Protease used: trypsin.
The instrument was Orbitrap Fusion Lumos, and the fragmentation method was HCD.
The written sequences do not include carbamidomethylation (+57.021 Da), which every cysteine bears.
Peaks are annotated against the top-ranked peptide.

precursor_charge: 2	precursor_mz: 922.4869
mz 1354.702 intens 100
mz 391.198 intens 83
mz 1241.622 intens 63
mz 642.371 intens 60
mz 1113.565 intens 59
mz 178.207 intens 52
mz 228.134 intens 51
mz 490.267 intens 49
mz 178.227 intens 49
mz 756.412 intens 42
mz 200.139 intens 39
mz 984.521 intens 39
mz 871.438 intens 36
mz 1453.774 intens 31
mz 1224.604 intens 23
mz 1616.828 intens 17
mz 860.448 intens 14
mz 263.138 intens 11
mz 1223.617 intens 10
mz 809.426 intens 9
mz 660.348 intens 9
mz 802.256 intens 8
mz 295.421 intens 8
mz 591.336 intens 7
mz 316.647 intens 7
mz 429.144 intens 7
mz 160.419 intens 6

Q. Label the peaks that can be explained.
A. 200.139 (a2+), 228.134 (b2+), 263.138 (internal YV), 391.198 (b3+), 490.267 (b4+), 642.371 (y5+), 756.412 (y6+), 860.448 (b7+), 871.438 (y7+), 984.521 (y8+), 1113.565 (y9+), 1223.617 (y10-H2O+), 1224.604 (y10-NH3+), 1241.622 (y10+), 1354.702 (y11+), 1453.774 (y12+), 1616.828 (y13+)

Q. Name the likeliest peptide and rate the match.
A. NIYVLQELDNPGAK(+114.04)R (99%)

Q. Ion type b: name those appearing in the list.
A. b2, b3, b4 and b7.

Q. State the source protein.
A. X-ray repair cross-complementing protein 6 (XRCC6, P12956), residues 101 to 115.